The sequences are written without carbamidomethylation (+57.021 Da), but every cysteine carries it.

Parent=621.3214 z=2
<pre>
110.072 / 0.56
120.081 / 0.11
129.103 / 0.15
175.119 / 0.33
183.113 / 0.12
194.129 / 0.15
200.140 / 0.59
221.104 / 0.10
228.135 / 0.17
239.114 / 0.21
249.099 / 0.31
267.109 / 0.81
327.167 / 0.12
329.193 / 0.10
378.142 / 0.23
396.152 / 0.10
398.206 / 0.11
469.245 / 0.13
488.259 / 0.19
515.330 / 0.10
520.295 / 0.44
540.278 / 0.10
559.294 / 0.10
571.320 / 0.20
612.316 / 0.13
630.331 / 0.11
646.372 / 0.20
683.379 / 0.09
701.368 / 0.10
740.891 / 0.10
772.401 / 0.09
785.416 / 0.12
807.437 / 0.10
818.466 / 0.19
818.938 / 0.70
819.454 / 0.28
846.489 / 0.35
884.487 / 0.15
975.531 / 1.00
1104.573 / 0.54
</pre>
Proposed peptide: HEESIMNIIR
Match probability: 0.99
Modified residues: none
Calculated monoisotopic mass: 1240.6234 Da
Error: +3.9 ppm
Matched intensity: 57%
Organism: Homo sapiens
Residues the ladder does not order: S4-I5, N7-I9
Annotation: 110.07 (H immonium), 175.12 (y1), 200.14 (internal NI-CO), 228.14 (internal NI), 239.11 (a2), 249.10 (b2-H2O), 267.11 (b2), 378.14 (b3-H2O), 396.15 (b3), 515.33 (y4), 612.32 (precursor-H2O^2), 646.37 (y5), 846.49 (y7), 975.53 (y8), 1104.57 (y9)

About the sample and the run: The material is from Homo sapiens. Protein cleavage by trypsin. Fragmentation technique: HCD.